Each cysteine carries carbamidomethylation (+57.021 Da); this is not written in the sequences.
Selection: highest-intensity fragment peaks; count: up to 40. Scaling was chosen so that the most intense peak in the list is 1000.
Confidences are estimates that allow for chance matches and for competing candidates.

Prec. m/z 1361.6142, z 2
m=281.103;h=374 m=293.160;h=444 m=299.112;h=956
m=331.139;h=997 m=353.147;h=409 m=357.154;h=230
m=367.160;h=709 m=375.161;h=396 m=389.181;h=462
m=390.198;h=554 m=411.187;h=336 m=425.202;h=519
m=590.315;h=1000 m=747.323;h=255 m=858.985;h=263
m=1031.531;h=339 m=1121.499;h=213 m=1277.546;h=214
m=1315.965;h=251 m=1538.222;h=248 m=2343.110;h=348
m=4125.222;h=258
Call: unidentified
Measured neutral mass: 2721.214 Da

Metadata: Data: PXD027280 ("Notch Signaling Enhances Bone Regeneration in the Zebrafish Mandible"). Source species: Danio rerio. Sample conditions: material: regenerating mandible tissue. Cleaved with trypsin. Instrument of acquisition: Q Exactive HF. Fragments with a clear isotope pattern were recalculated as singly charged ions.